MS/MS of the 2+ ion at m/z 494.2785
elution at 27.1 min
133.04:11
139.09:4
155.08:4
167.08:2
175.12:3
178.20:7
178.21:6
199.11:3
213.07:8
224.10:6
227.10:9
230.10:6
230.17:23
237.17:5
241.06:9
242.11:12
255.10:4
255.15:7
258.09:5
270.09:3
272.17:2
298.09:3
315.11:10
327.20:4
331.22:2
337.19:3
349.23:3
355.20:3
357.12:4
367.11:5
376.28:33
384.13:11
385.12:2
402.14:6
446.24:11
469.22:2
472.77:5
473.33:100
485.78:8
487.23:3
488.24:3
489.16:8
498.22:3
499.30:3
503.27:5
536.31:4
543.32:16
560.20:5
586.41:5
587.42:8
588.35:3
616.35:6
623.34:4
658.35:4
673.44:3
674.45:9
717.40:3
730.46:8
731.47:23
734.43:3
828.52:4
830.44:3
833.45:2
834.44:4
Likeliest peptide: C[Carbamidomethyl]PGSLPK[TMT6plex]
Chance of being right: 0.98
Modifications: carbamidomethylation on C1 and a TMT 6/10/11-plex tag on K7
Molecular formula: C40[13C]4H75N10[15N]O12S
Precursor error: +0.3 ppm
Explained intensity: 49%
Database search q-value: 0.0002
Protein match: Homogentisate 1,2-dioxygenase (Hgd, O09173)
Position in protein: 21-27
Species: Mus musculus
Order taken from the database: C1-P2
Matched peaks: y1 at 376.28, y2 at 473.33, y3 at 586.41, y4 at 673.44, y5 at 730.46, b2 at 258.09, b3 at 315.11, b4 at 402.14, b4-H2O at 384.13, a1 at 133.04, a2 at 230.10, internal-PGS-H2O at 224.10, internal-PGS at 242.11, internal-PGSL at 355.20, cleaved tag at 230.17

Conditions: Organism(s): Mus musculus. The sample: run type: fraction series; material: liver; genotype: Hlcs floxed; time: 24 h fasted; tmt mix: eGFP-injected control and iCre-injected Hlcs liver knockout; fraction: 23. The enzyme used for digestion was trypsin. Which instrument and fragmentation? Orbitrap Fusion Lumos and HCD.